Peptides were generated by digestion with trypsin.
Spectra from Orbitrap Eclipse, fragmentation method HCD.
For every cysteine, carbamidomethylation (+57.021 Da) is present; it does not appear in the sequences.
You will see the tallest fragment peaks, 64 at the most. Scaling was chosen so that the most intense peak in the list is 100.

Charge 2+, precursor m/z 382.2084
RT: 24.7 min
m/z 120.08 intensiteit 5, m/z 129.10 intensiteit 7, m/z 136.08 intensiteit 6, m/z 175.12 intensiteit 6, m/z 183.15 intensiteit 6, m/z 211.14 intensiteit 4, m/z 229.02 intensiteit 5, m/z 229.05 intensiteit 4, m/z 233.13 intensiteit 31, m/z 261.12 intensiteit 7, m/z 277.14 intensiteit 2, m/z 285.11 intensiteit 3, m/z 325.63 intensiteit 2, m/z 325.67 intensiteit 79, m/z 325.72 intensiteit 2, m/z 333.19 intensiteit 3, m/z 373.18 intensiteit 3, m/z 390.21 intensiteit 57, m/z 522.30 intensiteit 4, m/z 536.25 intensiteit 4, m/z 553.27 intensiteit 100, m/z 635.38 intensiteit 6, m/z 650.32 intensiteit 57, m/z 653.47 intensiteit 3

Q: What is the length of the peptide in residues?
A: 7 residues long.

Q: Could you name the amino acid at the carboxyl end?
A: Arginine (R).

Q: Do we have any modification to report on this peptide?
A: No modifications to list.

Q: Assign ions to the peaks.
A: 175.12 y1 +R | 333.19 y3 +GT | 390.21 y4 +G | 553.27 y5 +Y | 277.14 y5++ | 650.32 y6 +P | 325.67 y6++ | 211.14 b2 +IP | 373.18 y4-NH3 | 536.25 y5-NH3 | 183.15 a2 | 233.13 int PY-CO | 261.12 int PY | 136.08 imm(Y)

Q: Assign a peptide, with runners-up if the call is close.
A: IPYGGTR, secure, 99%

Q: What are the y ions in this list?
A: y1, y3, y4, y5 and y6.

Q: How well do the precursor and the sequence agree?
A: Calculation gives m/z 382.2085, hence an error of -0.2 ppm.

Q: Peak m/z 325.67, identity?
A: Identity of m/z 325.67: y6++ - the last 6 residues (PYGGTR), charge 2+.